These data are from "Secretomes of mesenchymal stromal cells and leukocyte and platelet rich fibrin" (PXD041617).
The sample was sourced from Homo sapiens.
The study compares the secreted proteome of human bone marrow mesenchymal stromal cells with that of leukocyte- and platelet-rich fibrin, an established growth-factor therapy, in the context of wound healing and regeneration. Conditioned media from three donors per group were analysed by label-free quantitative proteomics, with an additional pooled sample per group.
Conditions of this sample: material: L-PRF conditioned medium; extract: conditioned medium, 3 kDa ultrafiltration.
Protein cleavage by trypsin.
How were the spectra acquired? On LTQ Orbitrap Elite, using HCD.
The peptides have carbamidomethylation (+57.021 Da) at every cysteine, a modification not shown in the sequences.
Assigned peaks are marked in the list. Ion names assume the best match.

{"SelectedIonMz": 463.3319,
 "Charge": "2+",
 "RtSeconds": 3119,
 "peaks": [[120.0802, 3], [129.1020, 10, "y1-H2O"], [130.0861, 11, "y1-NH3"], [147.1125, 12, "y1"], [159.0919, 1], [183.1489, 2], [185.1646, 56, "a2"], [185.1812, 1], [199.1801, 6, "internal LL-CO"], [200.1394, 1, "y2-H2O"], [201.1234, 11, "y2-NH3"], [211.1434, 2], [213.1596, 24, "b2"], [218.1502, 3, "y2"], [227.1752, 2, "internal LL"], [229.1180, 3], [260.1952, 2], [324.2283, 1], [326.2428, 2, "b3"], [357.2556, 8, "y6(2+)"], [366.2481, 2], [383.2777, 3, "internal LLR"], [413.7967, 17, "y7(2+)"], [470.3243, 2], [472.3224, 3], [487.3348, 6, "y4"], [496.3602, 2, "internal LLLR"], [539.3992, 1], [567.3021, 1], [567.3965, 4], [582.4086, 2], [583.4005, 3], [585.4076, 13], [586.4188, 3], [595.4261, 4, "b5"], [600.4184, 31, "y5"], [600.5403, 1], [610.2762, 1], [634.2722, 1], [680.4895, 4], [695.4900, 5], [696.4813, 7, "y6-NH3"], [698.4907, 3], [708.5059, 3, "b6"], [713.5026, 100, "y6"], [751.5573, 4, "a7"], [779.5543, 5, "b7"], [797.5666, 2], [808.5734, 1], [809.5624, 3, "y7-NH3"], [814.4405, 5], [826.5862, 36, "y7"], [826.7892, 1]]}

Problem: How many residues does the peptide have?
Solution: A total of 8 residues.

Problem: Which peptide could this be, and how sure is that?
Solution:
* VLLLRLAK | secure

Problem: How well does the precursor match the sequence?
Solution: A theoretical m/z of 463.3315 puts the error at +0.9 ppm.

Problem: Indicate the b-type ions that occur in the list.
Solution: b2, b3, b5, b6 and b7.

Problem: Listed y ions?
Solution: y1, y2, y4, y5, y6 and y7.

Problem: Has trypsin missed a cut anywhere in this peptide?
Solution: Cleavage did not occur after R5; the total is 1.